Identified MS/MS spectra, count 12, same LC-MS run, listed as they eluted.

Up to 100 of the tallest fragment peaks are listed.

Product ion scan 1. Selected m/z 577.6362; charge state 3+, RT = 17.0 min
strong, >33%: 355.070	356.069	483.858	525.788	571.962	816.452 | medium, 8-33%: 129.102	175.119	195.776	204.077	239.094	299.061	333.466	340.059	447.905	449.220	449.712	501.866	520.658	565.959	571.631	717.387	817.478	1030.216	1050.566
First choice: QAKDHTPHVEGDLKR - very likely, 90%
Share of listed intensity explained: 44% | Bond coverage: 4 of 14 | Measured neutral mass: 1729.887 Da | Residues whose order the peaks leave open: Q1-T6, P7-H8, E10-K14
Assigned peaks: 175.119 = y1; 449.220 = b8-H2O^2; 449.712 = b8-NH3^2; 525.788 = y9^2; 571.631 = precursor-H2O^3; 571.962 = precursor-NH3^3; 717.387 = y6; 816.452 = y7; 1050.566 = y9

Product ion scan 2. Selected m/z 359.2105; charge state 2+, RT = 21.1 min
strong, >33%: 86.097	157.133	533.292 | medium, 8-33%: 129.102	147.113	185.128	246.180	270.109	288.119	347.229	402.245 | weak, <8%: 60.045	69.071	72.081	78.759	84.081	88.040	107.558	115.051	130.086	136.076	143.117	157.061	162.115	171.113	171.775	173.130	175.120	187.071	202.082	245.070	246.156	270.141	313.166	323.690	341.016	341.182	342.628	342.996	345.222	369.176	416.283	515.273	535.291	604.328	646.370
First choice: AIGETVK - near certain, 98%
Share of listed intensity explained: 82% | Bond coverage: 5 of 6 | Measured neutral mass: 716.406 Da | Residues whose order the peaks leave open: G3-E4
Assigned peaks: 72.081 = Imm-V; 84.081 = Imm-K-NH3; 86.097 = Imm-L/I; 129.102 = y1-H2O; 130.086 = y1-NH3; 143.117 = int IG-CO; 147.113 = y1; 157.133 = a2; 171.113 = int IG; 185.128 = b2; 187.071 = int GE; 246.180 = y2; 270.109 = int GET-H2O; 288.119 = int GET; 323.690 = y6^2; 347.229 = y3; 515.273 = y5-H2O; 533.292 = y5; 646.370 = y6

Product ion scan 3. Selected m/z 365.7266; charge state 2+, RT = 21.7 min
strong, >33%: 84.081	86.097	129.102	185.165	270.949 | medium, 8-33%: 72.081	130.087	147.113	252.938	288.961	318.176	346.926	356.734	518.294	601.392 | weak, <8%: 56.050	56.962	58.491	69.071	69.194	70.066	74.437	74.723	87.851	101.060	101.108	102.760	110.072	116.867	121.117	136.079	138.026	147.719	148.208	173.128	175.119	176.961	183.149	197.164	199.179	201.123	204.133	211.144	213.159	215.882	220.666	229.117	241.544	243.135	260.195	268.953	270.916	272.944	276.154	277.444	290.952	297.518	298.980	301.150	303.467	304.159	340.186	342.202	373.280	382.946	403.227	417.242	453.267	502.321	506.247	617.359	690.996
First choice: IVTVNGK - near certain, 99%
Share of listed intensity explained: 56% | Bond coverage: 6 of 6 | Measured neutral mass: 729.439 Da | Residues whose order the peaks leave open: none
Assigned peaks: 72.081 = Imm-V; 84.081 = Imm-K-NH3; 86.097 = Imm-L/I; 101.108 = Imm-K; 129.102 = y1-H2O; 130.087 = y1-NH3; 147.113 = y1; 185.165 = a2; 204.133 = y2; 213.159 = b2; 301.150 = y3-NH3; 318.176 = y3; 417.242 = y4; 518.294 = y5; 617.359 = y6

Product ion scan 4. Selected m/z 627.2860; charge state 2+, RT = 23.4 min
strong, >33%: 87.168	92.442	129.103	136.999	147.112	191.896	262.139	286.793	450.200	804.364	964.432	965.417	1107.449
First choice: RTVSNMDGMDK - very likely, 90%
Share of listed intensity explained: 59% | Bond coverage: 3 of 10 | Measured neutral mass: 1252.557 Da | Residues whose order the peaks leave open: R1-D7, G8-M9
Assigned peaks: 129.103 = y1-H2O; 147.112 = y1; 262.139 = y2; 450.200 = y4; 804.364 = b7; 1107.449 = b10

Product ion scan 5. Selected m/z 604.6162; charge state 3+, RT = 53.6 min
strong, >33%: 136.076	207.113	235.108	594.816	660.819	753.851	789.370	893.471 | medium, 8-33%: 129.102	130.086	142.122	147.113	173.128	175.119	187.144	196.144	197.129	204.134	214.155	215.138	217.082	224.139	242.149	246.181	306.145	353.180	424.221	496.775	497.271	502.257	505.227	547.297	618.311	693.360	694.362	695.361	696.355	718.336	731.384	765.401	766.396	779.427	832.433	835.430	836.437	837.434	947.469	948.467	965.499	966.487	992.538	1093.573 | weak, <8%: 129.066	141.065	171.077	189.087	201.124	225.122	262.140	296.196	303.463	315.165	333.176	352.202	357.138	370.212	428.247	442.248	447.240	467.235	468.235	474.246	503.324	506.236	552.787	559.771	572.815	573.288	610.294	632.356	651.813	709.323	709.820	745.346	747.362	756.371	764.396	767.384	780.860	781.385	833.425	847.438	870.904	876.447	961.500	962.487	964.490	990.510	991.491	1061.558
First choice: AYAADTTDMVNEAQRR - near certain, 99%
Share of listed intensity explained: 34% | Bond coverage: 9 of 15 | Measured neutral mass: 1810.827 Da | Residues whose order the peaks leave open: M9-R15
Assigned peaks: 136.076 = Imm-Y; 175.119 = y1; 207.113 = a2; 235.108 = b2; 306.145 = b3; 442.248 = y3-NH3; 502.257 = y8^2; 559.771 = y9^2; 610.294 = y10^2; 651.813 = y11-H2O^2; 660.819 = y11^2; 709.323 = y12-H2O^2; 709.820 = y12-NH3^2; 718.336 = y12^2; 753.851 = y13^2; 756.371 = y6-NH3; 780.860 = y14-NH3^2; 789.370 = y14^2; 870.904 = y15^2

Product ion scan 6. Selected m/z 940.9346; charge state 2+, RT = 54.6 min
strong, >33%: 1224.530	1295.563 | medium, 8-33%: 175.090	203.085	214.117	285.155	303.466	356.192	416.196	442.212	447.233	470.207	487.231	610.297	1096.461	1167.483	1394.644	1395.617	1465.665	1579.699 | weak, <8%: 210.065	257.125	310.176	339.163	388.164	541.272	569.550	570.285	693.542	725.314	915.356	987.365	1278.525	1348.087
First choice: AMVNAVAGANEQDYHYK - near certain, 99%
Share of listed intensity explained: 78% | Bond coverage: 11 of 16 | Measured neutral mass: 1879.855 Da | Residues whose order the peaks leave open: A1-M2, G8-A9, N10-Q12, Y16-K17
Assigned peaks: 175.090 = a2; 203.085 = b2; 214.117 = int VN; 285.155 = int VNA; 310.176 = y2; 356.192 = int NAVA; 416.196 = b4; 447.233 = y3; 470.207 = b5-NH3; 487.231 = b5; 610.297 = y4; 725.314 = y5; 1096.461 = y8; 1224.530 = y10; 1278.525 = y11-NH3; 1295.563 = y11; 1394.644 = y12; 1465.665 = y13; 1579.699 = y14

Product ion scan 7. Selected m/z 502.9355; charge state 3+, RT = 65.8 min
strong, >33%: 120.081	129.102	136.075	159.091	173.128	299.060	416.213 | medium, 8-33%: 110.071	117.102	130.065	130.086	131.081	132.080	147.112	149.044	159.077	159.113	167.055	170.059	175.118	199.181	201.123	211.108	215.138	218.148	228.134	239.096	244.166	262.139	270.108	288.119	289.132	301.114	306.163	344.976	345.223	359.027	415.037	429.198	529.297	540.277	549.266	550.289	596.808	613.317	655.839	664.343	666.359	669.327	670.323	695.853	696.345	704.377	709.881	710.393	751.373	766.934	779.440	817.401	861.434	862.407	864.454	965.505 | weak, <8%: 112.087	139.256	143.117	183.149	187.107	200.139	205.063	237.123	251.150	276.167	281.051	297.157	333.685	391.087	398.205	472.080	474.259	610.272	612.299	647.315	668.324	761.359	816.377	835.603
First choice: VQSLNGEIHIPGDK - near certain, 99%
Share of listed intensity explained: 31% | Bond coverage: 9 of 13 | Measured neutral mass: 1505.785 Da | Residues whose order the peaks leave open: V1-Q2, S3-L4, G6-E7, P11-G12
Assigned peaks: 110.071 = Imm-H; 129.102 = y1-H2O; 130.086 = y1-NH3; 147.112 = y1; 200.139 = a2; 211.108 = b2-NH3; 228.134 = b2; 262.139 = y2; 270.108 = int PGD; 297.157 = b3-H2O; 301.114 = int NGE; 333.685 = y6^2; 398.205 = y4-H2O; 416.213 = y4; 529.297 = y5; 540.277 = y10^2; 666.359 = y6; 695.853 = y13-NH3^2; 779.440 = y7; 965.505 = y9

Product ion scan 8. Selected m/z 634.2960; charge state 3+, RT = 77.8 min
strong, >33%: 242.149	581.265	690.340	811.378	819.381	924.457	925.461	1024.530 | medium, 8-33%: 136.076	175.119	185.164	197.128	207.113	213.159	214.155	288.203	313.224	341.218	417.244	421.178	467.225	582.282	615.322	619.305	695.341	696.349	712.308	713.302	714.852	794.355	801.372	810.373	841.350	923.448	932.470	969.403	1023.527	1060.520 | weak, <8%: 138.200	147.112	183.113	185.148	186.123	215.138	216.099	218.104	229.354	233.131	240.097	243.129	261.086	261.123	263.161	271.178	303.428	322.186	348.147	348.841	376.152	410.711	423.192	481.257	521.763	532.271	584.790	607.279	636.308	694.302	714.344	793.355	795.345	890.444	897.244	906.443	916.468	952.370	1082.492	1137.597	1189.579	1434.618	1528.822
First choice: HTDINMEQLEASDELR - near certain, 99%
Share of listed intensity explained: 35% | Bond coverage: 12 of 15 | Measured neutral mass: 1899.866 Da | Residues whose order the peaks leave open: H1-I4
Assigned peaks: 175.119 = y1; 271.178 = y2-NH3; 288.203 = y2; 348.147 = b6-NH3^2; 417.244 = y3; 421.178 = b7^2; 467.225 = b4; 521.763 = y9-H2O^2; 532.271 = y4; 581.265 = b5; 619.305 = y5; 690.340 = y6; 694.302 = b6-H2O; 712.308 = b6; 801.372 = y7-H2O; 819.381 = y7; 841.350 = b7; 932.470 = y8; 969.403 = b8; 1060.520 = y9; 1082.492 = b9; 1189.579 = y10

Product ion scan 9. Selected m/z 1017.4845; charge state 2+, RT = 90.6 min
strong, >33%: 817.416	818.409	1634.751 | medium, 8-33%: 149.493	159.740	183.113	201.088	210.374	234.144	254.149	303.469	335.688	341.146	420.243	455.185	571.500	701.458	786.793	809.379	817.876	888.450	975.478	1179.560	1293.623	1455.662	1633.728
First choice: LSAEPDQNGFSAPNWSVSK - very likely, 90%
Share of listed intensity explained: 57% | Bond coverage: 8 of 18 | Measured neutral mass: 2032.954 Da | Residues whose order the peaks leave open: L1-E4, P5-Q7, G9-F10, P13-W15, S16-V17, S18-K19
Assigned peaks: 183.113 = b2-H2O; 234.144 = y2; 254.149 = b3-H2O; 341.146 = int PDQ; 420.243 = y4; 455.185 = int PDQN; 817.416 = y7; 888.450 = y8; 975.478 = y9; 1179.560 = y11; 1293.623 = y12; 1633.728 = y15

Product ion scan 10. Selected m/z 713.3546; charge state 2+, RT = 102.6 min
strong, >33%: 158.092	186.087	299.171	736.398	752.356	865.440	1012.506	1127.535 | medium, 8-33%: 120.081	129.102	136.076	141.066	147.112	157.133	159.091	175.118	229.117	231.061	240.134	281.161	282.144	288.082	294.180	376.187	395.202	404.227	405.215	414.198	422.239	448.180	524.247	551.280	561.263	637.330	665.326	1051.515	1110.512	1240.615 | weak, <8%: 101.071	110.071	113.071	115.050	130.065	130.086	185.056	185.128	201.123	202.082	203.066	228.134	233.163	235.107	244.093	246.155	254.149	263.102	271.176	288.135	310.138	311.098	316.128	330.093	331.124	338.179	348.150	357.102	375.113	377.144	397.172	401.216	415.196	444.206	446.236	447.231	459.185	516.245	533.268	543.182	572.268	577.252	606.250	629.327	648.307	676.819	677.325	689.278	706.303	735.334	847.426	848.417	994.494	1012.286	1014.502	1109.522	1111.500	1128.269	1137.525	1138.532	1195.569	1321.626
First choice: NAIDFLSNEQFK - near certain, 99%
Share of listed intensity explained: 68% | Bond coverage: 10 of 11 | Measured neutral mass: 1424.695 Da | Residues whose order the peaks leave open: N1-A2
Assigned peaks: 101.071 = Imm-Q; 120.081 = Imm-F; 129.102 = y1-H2O; 130.086 = y1-NH3; 147.112 = y1; 157.133 = int AI-CO; 158.092 = a2; 185.128 = int AI; 186.087 = b2; 201.123 = int LS; 202.082 = int SN; 229.117 = int ID; 235.107 = int DF-CO; 244.093 = int NE; 263.102 = int DF; 271.176 = a3; 281.161 = b3-H2O; 282.144 = b3-NH3; 294.180 = y2; 299.171 = b3; 331.124 = int SNE; 376.187 = int IDF; 397.172 = b4-NH3; 404.227 = y3-H2O; 405.215 = y3-NH3; 414.198 = b4; 422.239 = y3; 444.206 = int LSNE; 459.185 = int SNEQ; 533.268 = y4-H2O; 551.280 = y4; 561.263 = b5; 665.326 = y5; 735.334 = y6-NH3; 752.356 = y6; 847.426 = y7-H2O; 848.417 = y7-NH3; 865.440 = y7; 994.494 = y8-H2O; 1012.506 = y8; 1109.522 = y9-H2O; 1110.512 = y9-NH3; 1127.535 = y9; 1240.615 = y10

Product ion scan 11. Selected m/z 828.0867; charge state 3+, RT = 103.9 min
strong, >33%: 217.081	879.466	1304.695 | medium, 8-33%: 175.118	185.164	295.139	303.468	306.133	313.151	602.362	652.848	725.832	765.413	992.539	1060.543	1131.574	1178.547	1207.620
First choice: SEIADKFQC(cam)VPSQINYVINTR - very likely, 90%
Share of listed intensity explained: 81% | Bond coverage: 8 of 20 | Measured neutral mass: 2481.238 Da | Residues whose order the peaks leave open: S1-E2, I3-V10, S12-Q13, V17-T20
Assigned peaks: 175.118 = y1; 217.081 = b2; 295.139 = int PSQ-H2O; 313.151 = int PSQ; 602.362 = y5; 652.848 = y11^2; 765.413 = y6; 879.466 = y7; 992.539 = y8; 1178.547 = b10; 1207.620 = y10; 1304.695 = y11

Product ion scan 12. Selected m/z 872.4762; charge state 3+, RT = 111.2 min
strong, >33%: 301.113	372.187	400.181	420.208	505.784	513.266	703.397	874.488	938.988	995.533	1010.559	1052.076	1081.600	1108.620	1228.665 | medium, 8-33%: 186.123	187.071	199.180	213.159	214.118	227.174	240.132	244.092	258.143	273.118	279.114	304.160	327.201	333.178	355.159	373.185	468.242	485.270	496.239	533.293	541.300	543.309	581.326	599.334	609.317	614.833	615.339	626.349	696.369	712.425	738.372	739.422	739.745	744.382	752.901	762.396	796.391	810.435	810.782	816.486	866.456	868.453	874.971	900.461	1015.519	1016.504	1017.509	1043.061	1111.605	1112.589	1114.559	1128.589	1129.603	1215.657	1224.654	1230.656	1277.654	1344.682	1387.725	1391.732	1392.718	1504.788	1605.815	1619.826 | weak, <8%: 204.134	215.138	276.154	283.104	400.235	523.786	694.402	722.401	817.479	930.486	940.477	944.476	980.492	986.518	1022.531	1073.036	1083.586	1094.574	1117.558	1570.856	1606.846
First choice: GENVILLEKDLYFAHGLGILSGEK - near certain, 99%
Share of listed intensity explained: 69% | Bond coverage: 18 of 23 | Measured neutral mass: 2614.407 Da | Residues whose order the peaks leave open: G1-E2, E8-K9, H15-G16, G18-I19, E23-K24
Assigned peaks: 186.123 = int NV-CO; 187.071 = b2; 199.180 = int IL-CO; 213.159 = int VI; 214.118 = int NV; 227.174 = int IL; 244.092 = int EN; 258.143 = y2-H2O; 273.118 = a3; 276.154 = y2; 283.104 = b3-H2O; 301.113 = b3; 327.201 = int NVI; 333.178 = y3; 372.187 = a4; 400.181 = b4; 400.235 = y8-NH3^2; 420.208 = y4; 485.270 = a5; 496.239 = b5-NH3; 505.784 = y10^2; 513.266 = b5; 533.293 = y5; 541.300 = y11^2; 609.317 = b6-NH3; 614.833 = y12^2; 626.349 = b6; 696.369 = y13^2; 703.397 = y7; 722.401 = b7-NH3; 739.422 = b7; 752.901 = y14^2; 810.435 = y15^2; 816.486 = y8; 866.456 = precursor-H2O^3; 900.461 = b16^2; 930.486 = y17-NH3^2; 938.988 = y17^2; 986.518 = y18-H2O^2; 995.533 = y18^2; 1010.559 = y10; 1043.061 = y19-H2O^2; 1052.076 = y19^2; 1081.600 = y11; 1094.574 = b10-NH3; 1108.620 = y20^2; 1111.605 = b10; 1228.665 = y12; 1387.725 = b12; 1391.732 = y13; 1619.826 = y15

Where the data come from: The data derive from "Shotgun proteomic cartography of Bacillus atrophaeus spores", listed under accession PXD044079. organism=Bacillus atrophaeus ATCC 9372. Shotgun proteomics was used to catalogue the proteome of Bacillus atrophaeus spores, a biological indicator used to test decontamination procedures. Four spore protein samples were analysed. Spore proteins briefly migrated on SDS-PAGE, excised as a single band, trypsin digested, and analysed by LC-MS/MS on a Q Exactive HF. Digestion was done with trypsin. The peptides were measured on Q Exactive HF.